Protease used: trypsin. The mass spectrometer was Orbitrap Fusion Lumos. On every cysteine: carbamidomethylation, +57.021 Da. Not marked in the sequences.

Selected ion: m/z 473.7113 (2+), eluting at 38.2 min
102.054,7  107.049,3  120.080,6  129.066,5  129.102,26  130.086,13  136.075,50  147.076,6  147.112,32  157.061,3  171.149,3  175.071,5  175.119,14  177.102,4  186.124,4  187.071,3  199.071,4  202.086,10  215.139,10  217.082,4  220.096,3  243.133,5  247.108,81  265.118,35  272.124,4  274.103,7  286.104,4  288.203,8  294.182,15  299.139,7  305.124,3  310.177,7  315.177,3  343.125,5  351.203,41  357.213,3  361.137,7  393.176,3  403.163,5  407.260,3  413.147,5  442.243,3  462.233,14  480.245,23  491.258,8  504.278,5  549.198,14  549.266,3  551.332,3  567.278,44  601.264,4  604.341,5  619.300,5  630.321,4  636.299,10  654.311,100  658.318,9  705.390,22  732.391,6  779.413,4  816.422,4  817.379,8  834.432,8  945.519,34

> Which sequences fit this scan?
1. EYSSEGFK (prob. 0.99)

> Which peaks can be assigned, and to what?
- y1, 147.11
- y2, 294.18
- y3, 351.20
- y4, 480.25
- y5, 567.28
- y6, 654.31
- y7, 817.38
- y1-H2O, 129.10
- y1-NH3, 130.09
- y4-H2O, 462.23
- y5-H2O, 549.27
- y6-H2O, 636.30
- a1, 102.05
- a2, 265.12
- int(SS-CO), 147.08
- int(SS-H2O), 157.06
- int(SS), 175.07
- int(EG), 187.07
- int(SE-H2O), 199.07
- int(SE), 217.08
- int(SEG), 274.10
- int(SSEG), 361.14
- immonium F, 120.08
- immonium Y, 136.08
Probably co-isolated: GRLDSELR, charge 2, m/z 473.26; its peaks: y1 175.12, y2 288.20, b4 442.24, y4 504.28, b6 658.32, y6 732.39